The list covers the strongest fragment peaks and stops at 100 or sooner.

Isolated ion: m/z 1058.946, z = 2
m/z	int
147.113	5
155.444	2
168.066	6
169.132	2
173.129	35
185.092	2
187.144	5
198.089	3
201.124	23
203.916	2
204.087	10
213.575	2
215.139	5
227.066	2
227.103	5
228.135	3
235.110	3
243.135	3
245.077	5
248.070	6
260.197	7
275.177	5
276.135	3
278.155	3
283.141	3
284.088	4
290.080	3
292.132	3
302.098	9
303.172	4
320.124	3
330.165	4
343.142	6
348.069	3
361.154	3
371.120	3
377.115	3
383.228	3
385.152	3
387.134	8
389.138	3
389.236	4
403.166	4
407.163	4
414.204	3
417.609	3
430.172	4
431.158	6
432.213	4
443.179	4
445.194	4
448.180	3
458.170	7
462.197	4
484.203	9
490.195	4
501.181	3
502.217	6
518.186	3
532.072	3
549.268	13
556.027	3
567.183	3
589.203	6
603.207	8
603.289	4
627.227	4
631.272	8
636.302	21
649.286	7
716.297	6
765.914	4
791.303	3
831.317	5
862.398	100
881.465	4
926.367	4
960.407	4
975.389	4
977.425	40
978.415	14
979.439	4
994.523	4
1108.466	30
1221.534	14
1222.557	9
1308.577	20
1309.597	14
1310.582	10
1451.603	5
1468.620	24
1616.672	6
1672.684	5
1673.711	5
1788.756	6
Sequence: SIEDGFC[+57.0215]SLMDPESC[+57.0215]ELK [99%]
Modifications: carbamidomethylation on C7 and carbamidomethylation on C15 | Calculated monoisotopic mass: 2115.8799 Da | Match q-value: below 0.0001 | Neutral mass: 2115.877 Da | Order not fixed by the main ion series: S1-I2, P12-E13
Fragment assignments: 147.113 -> y1+, 260.197 -> y2+, 389.236 -> y3+, 549.268 -> y4+, 636.302 -> y5+, 862.398 -> y7+, 977.425 -> y8+, 1108.466 -> y9+, 1221.534 -> y10+, 1308.577 -> y11+, 1468.620 -> y12+, 1672.684 -> y14+, 201.124 -> b2+, 330.165 -> b3+, 445.194 -> b4+, 502.217 -> b5+, 649.286 -> b6+, 960.407 -> y8-NH3+, 1451.603 -> y12-NH3+, 484.203 -> b5-H2O+, 631.272 -> b6-H2O+, 791.303 -> b7-H2O+, 173.129 -> a2+, 215.139 -> int(IE-CO), 227.066 -> int(ED-H2O), 227.103 -> int(PE), 243.135 -> int(IE), 245.077 -> int(ED), 248.070 -> int(C[+57.0215]S), 284.088 -> int(EDG-H2O), 290.080 -> int(C[+57.0215]E), 302.098 -> int(EDG), 320.124 -> int(DGF), 343.142 -> int(C[+57.0215]SL-H2O), 361.154 -> int(C[+57.0215]SL), 377.115 -> int(ESC[+57.0215]), 385.152 -> int(C[+57.0215]EL-H2O), 403.166 -> int(C[+57.0215]EL), 490.195 -> int(SC[+57.0215]EL), 603.207 -> int(PESC[+57.0215]E), 716.297 -> int(PESC[+57.0215]EL)

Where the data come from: Digestion protease: trypsin. Fragmentation was carried out by HCD.